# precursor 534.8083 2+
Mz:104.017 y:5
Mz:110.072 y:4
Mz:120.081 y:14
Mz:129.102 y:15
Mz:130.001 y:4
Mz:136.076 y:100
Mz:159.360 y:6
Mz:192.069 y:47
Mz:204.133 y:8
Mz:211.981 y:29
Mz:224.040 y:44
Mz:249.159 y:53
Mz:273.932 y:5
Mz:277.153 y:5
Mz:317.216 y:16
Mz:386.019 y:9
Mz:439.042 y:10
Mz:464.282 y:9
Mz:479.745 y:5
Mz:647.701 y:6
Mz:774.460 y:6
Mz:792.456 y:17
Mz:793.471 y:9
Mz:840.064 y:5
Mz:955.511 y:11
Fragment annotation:
| m/z | ion |
|---|---|
| 204.133 | y2 +GK |
| 317.216 | y3 +L |
| 464.282 | y4 +F |
| 792.456 | y8 |
| 955.511 | y9 +Y |
| 277.153 | b2 +IY |
| 129.102 | y1-H2O |
| 249.159 | a2 |
| 120.081 | Imm-F |
| 136.076 | Imm-Y |
Top candidate: IYGTGLFLGK
Conf.: very strong
Molecular formula: C52H81N11O13
Precursor error: +0.5 ppm
Backbone bonds with an ion: 5 of 9
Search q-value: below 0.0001
Protein match: Uncharacterized protein YhbF (yhbF, P39133)
Observed mass: 1067.602 Da
Stretches of unproven order: G3-L6, G9-K10

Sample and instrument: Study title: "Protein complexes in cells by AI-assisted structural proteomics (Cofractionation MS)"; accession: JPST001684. Sample source (organism): Bacillus subtilis subsp. subtilis str. 168. The sample: strain: 168. Digest: trypsin. Recorded on Q Exactive.